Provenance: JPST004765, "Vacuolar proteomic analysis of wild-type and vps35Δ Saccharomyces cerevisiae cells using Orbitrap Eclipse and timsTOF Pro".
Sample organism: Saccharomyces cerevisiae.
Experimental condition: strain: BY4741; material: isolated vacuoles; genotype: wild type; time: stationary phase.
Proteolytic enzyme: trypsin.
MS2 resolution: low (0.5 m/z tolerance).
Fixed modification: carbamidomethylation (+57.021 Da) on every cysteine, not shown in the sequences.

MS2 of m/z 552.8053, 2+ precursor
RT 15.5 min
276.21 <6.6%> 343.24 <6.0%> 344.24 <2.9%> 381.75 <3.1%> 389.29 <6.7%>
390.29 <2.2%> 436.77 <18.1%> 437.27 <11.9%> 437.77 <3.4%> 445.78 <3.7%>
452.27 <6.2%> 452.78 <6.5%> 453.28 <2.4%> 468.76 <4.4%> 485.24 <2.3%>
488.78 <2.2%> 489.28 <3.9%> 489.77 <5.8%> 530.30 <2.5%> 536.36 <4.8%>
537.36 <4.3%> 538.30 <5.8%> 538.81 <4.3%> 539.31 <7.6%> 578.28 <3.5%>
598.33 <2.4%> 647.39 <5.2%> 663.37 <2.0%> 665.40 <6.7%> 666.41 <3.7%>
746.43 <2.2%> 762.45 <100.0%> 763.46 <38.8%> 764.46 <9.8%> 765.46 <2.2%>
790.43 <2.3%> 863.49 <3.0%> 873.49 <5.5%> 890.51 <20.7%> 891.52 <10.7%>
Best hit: TLQPEFITR, 99%
Theoretical neutral mass: 1103.5975 Da
Mass error: -1.3 ppm
Explained intensity: 70%
Cleavages seen: 6 of 8
Precursor neutral mass: 1103.596 Da
Explained peaks:
- y2, 276.21
- b3, 343.24
- y6^2, 381.75
- y3, 389.29
- y3 isotope, 390.29
- y7-H2O^2, 436.77
- y7^2, 445.78
- y4, 536.36
- y5-H2O, 647.39
- y5, 665.40
- y5 isotope, 666.41
- y6, 762.45
- y6 isotope, 763.46
- y7-NH3, 873.49
- y7, 890.51
- y7 isotope, 891.52